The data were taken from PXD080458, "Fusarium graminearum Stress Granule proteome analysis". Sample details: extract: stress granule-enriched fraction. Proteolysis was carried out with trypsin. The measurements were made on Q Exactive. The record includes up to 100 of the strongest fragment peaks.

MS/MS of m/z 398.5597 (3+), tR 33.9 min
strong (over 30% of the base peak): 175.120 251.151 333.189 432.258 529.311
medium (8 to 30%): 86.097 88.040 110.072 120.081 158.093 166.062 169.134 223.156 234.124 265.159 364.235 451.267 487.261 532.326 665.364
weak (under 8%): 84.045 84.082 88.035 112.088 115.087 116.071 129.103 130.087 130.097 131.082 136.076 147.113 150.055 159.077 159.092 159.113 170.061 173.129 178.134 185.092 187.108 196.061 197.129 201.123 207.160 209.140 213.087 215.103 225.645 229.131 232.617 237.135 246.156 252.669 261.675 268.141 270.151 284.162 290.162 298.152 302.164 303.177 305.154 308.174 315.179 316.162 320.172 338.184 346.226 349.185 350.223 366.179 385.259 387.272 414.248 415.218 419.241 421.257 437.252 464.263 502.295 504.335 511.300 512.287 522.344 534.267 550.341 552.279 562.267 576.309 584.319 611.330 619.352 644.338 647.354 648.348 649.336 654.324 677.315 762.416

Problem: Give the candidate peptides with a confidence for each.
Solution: IHISVDPVSAR
Posterior probability: 0.99

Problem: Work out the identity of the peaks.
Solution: 333.189 is y3, 251.151 is b2, 529.311 is y5, 175.120 is y1, 432.258 is y4, 364.235 is b3, 665.364 is b6, 265.159 is y5 2+, 86.097 is imm(L/I), 169.134 is internal-PV-CO, 110.072 is imm(H), 88.040 is imm(D), 451.267 is b4, 223.156 is a2, 158.093 is y1-NH3, 532.326 is b5-H2O, 316.162 is y3-NH3, 246.156 is y2, 159.077 is internal-SA, 550.341 is b5, 197.129 is internal-PV, 229.131 is y2-NH3, 185.092 is internal-DP-CO, 647.354 is b6-H2O, 415.218 is internal-ISVD, 131.082 is internal-SA-CO, 201.123 is internal-IS, 320.172 is internal-HIS-H2O, 338.184 is internal-HIS, 173.129 is internal-IS-CO, 762.416 is b7, 511.300 is y5-H2O, 414.248 is y4-H2O, 112.088 is imm(R-NH3), 512.287 is y5-NH3, 522.344 is a5, 315.179 is y3-H2O, 187.108 is internal-SV, 284.162 is internal-PVS, 159.113 is internal-SV-CO, 215.103 is internal-VD, 213.087 is internal-DP, 346.226 is b3-H2O, 437.252 is internal-HISV, 644.338 is y6

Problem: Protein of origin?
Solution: RRM domain-containing protein (FUG_LOCUS541856, A0A2H3H9R2, Gibberella zeae), residues 46 to 56.